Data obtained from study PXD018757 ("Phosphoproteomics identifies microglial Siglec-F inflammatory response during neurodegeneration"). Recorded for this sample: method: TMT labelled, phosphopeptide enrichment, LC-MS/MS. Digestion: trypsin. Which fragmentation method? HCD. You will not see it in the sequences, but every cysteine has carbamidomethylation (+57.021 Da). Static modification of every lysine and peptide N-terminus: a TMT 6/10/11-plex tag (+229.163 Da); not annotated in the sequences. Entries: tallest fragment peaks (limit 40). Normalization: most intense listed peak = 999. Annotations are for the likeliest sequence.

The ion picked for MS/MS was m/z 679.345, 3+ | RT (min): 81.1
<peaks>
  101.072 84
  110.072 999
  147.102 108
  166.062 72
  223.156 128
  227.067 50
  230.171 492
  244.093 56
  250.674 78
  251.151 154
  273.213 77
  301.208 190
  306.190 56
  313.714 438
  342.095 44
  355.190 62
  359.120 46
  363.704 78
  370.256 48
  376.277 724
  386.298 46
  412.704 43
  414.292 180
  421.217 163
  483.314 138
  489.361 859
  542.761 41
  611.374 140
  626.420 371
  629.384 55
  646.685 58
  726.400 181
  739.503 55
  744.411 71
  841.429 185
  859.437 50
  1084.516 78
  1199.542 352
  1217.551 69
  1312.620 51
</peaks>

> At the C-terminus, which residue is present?
That is lysine (K).

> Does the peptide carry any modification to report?
Yes. The peptide carries the following: phosphorylation on S3.

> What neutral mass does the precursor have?
Taking the proton mass 1.00728 off the m/z and then multiplying by 3 gives 2035.013 Da.

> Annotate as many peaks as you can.
y1 +K (376.277), y2 +L (489.361), y3 +H (626.420), y3(2+) (313.714), y4 +I (739.503), y4(2+) (370.256), b1 +A (301.208), b2 +L (414.292), b3-H3PO4 (483.314), b4-H3PO4 (611.374), b5-H3PO4 (726.400), b6-H3PO4 (841.429), b8-H3PO4 (1084.516), b9-H3PO4 (1199.542), b10-H3PO4 (1312.620), a1 (273.213), a2 (386.298), prec-H3PO4(3+) (646.685), internal IH-CO (223.156), internal QD (244.093), internal IH (251.151), internal QDD (359.120), imm(Q) (101.072), imm(H) (110.072), whole tag (230.171)

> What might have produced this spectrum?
{"ALS(+79.97)QDDQDDIHLK": "near certain, 99%"}

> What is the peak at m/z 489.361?
It is y2 at m/z 489.361: the last 2 residues (LK), charge 1+.